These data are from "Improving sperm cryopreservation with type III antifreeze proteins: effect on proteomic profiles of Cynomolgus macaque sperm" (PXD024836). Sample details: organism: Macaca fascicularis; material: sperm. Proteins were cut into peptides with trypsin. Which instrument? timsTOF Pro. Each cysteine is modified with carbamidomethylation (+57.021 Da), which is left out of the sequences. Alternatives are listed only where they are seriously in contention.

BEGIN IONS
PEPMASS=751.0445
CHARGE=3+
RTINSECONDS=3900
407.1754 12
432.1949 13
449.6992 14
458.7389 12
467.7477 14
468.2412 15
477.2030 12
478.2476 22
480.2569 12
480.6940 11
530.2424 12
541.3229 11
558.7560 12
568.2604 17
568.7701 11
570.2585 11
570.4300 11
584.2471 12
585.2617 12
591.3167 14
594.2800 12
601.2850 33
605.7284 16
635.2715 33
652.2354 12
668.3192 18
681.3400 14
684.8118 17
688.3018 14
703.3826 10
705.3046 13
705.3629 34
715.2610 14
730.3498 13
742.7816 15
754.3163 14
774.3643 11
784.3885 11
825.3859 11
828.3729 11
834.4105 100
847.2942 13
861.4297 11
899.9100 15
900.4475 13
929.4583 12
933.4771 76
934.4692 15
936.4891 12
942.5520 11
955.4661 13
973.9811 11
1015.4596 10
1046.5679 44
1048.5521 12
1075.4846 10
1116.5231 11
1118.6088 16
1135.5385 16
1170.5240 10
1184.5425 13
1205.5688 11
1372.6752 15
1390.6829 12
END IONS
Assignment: LSAASGNFLGDTALVENLETTK
Estimated confidence: 0.90
Lower-ranked matches: none
Mods: none; Molecular formula: C97H159N25O36; Calculated monoisotopic mass: 2250.1380 Da; Precursor mass error: -11.7 ppm; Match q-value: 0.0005; Precursor neutral mass: 2250.112 Da; Order not fixed by the main ion series: L1-N7, F8-L9, G10-A13, E19-K22
Interpreted peaks: y8-NH3++ 458.7389 | y4 478.2476 | y5 591.3167 | b7 601.2850 | y6 705.3629 | b8-H2O 730.3498 | y7 834.4105 | b9 861.4297 | b10-H2O 900.4475 | y8 933.4771 | b11-H2O 1015.4596 | y9 1046.5679 | b12-H2O 1116.5231 | b13 1205.5688 | y13-H2O 1372.6752 | y13 1390.6829